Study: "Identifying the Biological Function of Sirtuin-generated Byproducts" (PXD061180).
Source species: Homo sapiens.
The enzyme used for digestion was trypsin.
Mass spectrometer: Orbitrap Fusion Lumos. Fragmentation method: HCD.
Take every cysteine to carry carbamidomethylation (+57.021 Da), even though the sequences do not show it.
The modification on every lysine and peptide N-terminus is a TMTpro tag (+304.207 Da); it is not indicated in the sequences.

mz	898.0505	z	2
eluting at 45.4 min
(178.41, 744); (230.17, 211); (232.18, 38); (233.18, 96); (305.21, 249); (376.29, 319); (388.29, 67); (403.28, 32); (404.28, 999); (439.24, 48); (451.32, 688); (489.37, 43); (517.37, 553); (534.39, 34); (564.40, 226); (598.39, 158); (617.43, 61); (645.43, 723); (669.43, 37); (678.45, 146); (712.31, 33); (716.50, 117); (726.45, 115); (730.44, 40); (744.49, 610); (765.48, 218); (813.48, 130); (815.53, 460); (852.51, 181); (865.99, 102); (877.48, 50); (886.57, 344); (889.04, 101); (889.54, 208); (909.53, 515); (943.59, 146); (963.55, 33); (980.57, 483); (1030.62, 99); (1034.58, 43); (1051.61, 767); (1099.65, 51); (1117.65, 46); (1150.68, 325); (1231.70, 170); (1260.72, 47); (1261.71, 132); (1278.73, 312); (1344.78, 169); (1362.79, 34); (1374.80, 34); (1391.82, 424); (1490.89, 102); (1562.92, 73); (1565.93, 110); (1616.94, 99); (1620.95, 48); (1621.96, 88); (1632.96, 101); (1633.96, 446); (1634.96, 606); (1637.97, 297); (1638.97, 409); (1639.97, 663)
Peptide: VIQVAAGSSNLK (confidence 99%)
Modified residues: only the fixed ones; Formula: C67[13C]14H141N17[15N]4O23; Theoretical neutral mass: 1794.0860 Da; Precursor mass error: +0.2 ppm; Matched intensity: 67%; Species: Homo sapiens; Measured neutral mass: 1794.086 Da; Order not shown by the fragments: none
Ion assignments: whole tag 305.21, a1+ 376.29, b1+ 404.28, y1+ 451.32, a2+ 489.37, b2+ 517.37, y2+ 564.40, a3+ 617.43, b3+ 645.43, y3+ 678.45, a4+ 716.50, b4+ 744.49, y4+ 765.48, b5+ 815.53, y5+ 852.51, b6+ 886.57, precursor-H2O++ 889.04, precursor-NH3++ 889.54, y6+ 909.53, b7+ 943.59, y7-NH3+ 963.55, y7+ 980.57, b8+ 1030.62, y8-NH3+ 1034.58, y8+ 1051.61, b9-H2O+ 1099.65, b9+ 1117.65, y9+ 1150.68, b10+ 1231.70, y10-H2O+ 1260.72, y10-NH3+ 1261.71, y10+ 1278.73, b11+ 1344.78, y11-NH3+ 1374.80, y11+ 1391.82